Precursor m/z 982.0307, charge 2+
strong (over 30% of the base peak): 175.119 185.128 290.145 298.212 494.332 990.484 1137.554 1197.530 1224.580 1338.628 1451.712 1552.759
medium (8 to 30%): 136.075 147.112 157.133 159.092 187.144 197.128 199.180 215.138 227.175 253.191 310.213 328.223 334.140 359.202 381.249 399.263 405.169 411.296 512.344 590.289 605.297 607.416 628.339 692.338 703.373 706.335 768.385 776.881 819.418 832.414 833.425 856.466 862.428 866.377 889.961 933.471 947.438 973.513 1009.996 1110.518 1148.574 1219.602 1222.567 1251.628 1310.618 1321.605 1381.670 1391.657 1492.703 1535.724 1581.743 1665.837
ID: AIIITINSFGTELGKDDR (prob. 0.99)
Calculated monoisotopic mass: 1962.0422 Da
Error: +2.4 ppm
Explained intensity: 71%
Protein match: V-type proton ATPase subunit (100117789, A0A7M7G7C4)
Residues: 217-234
Taxon: Nasonia vitripennis
Stretches of unproven order: A1-I2, G14-K15
What each peak is:
a2: 157.133
y1: 175.119
b2: 185.128
IT-CO internal: 187.144
IT-H2O internal: 197.128
II-CO internal: 199.180
IT internal: 215.138
II internal: 227.175
y2: 290.145
b3: 298.212
IIT-H2O internal: 310.213
IIT internal: 328.223
y3: 405.169
b4: 411.296
b5-H2O: 494.332
b5: 512.344
y5: 590.289
b6-H2O: 607.416
y6: 703.373
y14^2: 776.881
y7: 832.414
y15^2: 833.425
y16^2: 889.961
y8: 933.471
parent-NH3^2: 973.513
y9: 990.484
y10: 1137.554
y11: 1224.580
y12-NH3: 1321.605
y12: 1338.628
y13: 1451.712
y14-NH3: 1535.724
y14: 1552.759
y15: 1665.837
Probable co-eluting peptide: AGGVVEAAISYTGDISDPSR (2+, m/z 982.98): y3 359.202, y9 947.438, y11 1197.530, y12 1310.618, y15 1581.743

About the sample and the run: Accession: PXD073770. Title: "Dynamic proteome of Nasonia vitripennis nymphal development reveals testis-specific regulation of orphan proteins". Species of origin: Nasonia vitripennis. Cleaved with trypsin. Spectra were acquired on Q Exactive HF.